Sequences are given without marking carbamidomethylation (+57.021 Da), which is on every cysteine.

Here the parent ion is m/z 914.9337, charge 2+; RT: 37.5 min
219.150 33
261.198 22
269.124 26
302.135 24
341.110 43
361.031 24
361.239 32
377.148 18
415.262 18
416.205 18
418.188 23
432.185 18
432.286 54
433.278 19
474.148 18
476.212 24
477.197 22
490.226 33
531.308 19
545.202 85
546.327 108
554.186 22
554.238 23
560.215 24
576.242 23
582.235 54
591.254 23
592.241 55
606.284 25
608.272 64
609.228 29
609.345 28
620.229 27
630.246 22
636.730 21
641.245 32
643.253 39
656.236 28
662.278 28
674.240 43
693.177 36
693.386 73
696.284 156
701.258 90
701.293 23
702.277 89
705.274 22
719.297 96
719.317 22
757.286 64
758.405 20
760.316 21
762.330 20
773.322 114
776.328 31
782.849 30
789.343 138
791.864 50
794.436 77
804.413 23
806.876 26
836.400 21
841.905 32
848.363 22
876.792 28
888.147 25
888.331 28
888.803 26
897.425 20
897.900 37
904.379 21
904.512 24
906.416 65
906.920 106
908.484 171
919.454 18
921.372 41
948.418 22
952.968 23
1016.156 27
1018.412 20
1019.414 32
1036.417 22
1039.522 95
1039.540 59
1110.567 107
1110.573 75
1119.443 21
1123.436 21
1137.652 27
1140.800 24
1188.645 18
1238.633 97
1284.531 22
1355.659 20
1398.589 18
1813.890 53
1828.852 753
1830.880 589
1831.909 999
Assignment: FVDNDQAMNTFNATLK [85%] or FVDNDQAMNTFNTALK [15%]
More than one peptide fits the precursor and some of the fragments.
Precursor mass error: +3.7 ppm; Explained intensity: 36%; Backbone bonds with an ion: 11 of 15; Source protein: Polysaccharide deacetylase cpaM (cpaM, A0A0H3CCI5); Location: 288-303; Protein's organism: Caulobacter vibrioides; Observed mass: 1827.853 Da
Interpreted peaks, assuming the first:
m/z 361.239: y3+
m/z 432.286: y4+
m/z 546.327: y5+
m/z 693.386: y6+
m/z 794.436: y7+
m/z 908.484: y8+
m/z 1039.522: y9+
m/z 1110.567: y10+
m/z 1238.633: y11+
m/z 791.864: y14++
m/z 476.212: b4+
m/z 719.297: b6+
m/z 921.372: b8+
m/z 415.262: y4-NH3+
m/z 782.849: y14-H2O++
m/z 701.293: b6-H2O+
m/z 702.277: b6-NH3+
m/z 773.322: b7-NH3+
m/z 1018.412: b9-NH3+
m/z 1119.443: b10-NH3+
m/z 219.150: a2+
m/z 906.416: p-NH3++
m/z 1828.852: p+
m/z 906.920: p-NH3++ iso1

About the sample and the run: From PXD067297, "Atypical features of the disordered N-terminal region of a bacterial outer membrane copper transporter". Sample from Caulobacter vibrioides NA1000. Sample details: strain: NA1000; medium: PYE. Peptides were produced with trypsin as the protease. The data come from timsTOF Pro.